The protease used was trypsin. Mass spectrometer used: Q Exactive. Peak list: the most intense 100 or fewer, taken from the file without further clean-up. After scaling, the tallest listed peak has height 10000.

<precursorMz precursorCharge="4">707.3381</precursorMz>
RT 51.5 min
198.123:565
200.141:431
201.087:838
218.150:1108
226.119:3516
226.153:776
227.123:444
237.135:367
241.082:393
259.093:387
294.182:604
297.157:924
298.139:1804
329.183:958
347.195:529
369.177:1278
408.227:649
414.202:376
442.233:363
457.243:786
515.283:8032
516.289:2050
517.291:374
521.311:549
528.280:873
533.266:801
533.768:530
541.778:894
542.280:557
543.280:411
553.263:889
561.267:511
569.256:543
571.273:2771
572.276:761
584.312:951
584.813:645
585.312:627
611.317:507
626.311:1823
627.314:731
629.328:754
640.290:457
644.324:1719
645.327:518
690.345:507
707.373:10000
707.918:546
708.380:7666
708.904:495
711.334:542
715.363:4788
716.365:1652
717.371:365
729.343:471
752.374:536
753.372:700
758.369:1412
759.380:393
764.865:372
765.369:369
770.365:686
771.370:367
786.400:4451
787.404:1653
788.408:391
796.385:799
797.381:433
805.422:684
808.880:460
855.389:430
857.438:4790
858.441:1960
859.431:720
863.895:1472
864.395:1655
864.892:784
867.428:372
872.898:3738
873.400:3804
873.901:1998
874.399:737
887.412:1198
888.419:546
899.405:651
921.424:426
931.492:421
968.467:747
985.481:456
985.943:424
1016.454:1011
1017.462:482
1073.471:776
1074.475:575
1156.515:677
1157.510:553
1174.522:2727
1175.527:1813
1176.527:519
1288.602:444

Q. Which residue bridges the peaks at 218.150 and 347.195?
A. The two peaks differ by 129.045; this matches glutamate (E), residue mass 129.043.

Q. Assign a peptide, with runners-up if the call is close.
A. KAEGAATEEEGTPKESEPQAAAEPAEAK
Confidence: 0.99

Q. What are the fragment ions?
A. 198.123 is int PQ-CO, 200.141 is b2, 201.087 is int AE, 218.150 is y2, 226.119 is int PQ, 226.153 is int PK, 227.123 is int PQ isotope, 241.082 is int EE-H2O, 259.093 is int EE, 297.157 is int PQA, 298.139 is int AEP, 329.183 is b3, 347.195 is y3, 369.177 is b4-NH3, 442.233 is int PKES, 457.243 is b5, 515.283 is y5, 516.289 is y5 isotope, 517.291 is y5 2nd isotope, 528.280 is b6, 533.266 is y11-NH3^2, 533.768 is y11-NH3^2 isotope, 541.778 is y11^2, 542.280 is y11^2 isotope, 571.273 is int PKESE, 572.276 is int PKESE isotope, 611.317 is b7-H2O, 626.311 is y6-H2O, 627.314 is y6-H2O isotope, 629.328 is b7, 644.324 is y6, 645.327 is y6 isotope, 715.363 is y7, 716.365 is y7 isotope, 717.371 is y7 2nd isotope, 758.369 is b8, 764.865 is b15^2, 765.369 is b15^2 isotope, 786.400 is y8, 787.404 is y8 isotope, 788.408 is y8 2nd isotope, 857.438 is y9, 858.441 is y9 isotope, 863.895 is b17-H2O^2, 864.395 is b17-H2O^2 isotope, 864.892 is b17-H2O^2 2nd isotope, 872.898 is b17^2, 873.400 is b17^2 isotope, 873.901 is b17^2 2nd isotope, 874.399 is b17^2 3rd isotope, 887.412 is b9, 888.419 is b9 isotope, 921.424 is b18^2, 968.467 is y10-NH3, 1016.454 is b10, 1017.462 is b10 isotope, 1073.471 is b11, 1074.475 is b11 isotope, 1174.522 is b12, 1175.527 is b12 isotope, 1176.527 is b12 2nd isotope